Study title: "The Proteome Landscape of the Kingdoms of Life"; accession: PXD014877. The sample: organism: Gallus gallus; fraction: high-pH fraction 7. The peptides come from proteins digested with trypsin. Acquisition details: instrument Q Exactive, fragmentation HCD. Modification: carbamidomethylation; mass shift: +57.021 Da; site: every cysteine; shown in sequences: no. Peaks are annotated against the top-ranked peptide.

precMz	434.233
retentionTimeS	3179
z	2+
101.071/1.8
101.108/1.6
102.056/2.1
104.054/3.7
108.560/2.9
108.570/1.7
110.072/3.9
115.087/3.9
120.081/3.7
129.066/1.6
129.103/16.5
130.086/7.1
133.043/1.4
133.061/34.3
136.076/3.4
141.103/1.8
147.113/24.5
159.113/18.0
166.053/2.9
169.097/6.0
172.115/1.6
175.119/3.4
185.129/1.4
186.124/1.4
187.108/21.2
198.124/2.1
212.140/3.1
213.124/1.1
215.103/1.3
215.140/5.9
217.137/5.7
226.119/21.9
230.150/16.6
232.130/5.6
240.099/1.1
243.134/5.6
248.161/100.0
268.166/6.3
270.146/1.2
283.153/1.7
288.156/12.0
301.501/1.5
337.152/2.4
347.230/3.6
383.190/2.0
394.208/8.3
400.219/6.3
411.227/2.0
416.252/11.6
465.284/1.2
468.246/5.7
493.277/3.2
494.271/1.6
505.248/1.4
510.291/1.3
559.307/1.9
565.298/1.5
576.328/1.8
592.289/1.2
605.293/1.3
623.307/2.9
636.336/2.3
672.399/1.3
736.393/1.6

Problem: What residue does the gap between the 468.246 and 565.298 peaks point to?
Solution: Gap 97.052: proline (P), residue mass 97.053.

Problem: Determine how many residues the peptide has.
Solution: Residues: 8.

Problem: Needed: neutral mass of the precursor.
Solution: Result 866.451 Da; calc: (m/z − 1.00728) × 2.

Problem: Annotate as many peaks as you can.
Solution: {"y1 +N": 133.061, "y2 +V": 232.130, "y4 +PA": 400.219, "b2 +IE": 243.134, "b4 +PQ": 468.246, "b5 +P": 565.298, "b6 +A": 636.336, "y2-17": 215.103, "y4-17": 383.190, "a2": 215.140, "imm Q": 101.071, "imm E": 102.056}

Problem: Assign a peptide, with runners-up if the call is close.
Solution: IEPQPAVN (almost certain)

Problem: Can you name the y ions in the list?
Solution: y1, y2 and y4.

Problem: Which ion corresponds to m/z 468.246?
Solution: The ion b4 accounts for m/z 468.246: the first 4 residues (IEPQ), charge 1+.

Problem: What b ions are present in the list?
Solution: b2, b4, b5 and b6.

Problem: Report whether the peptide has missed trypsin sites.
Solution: None present.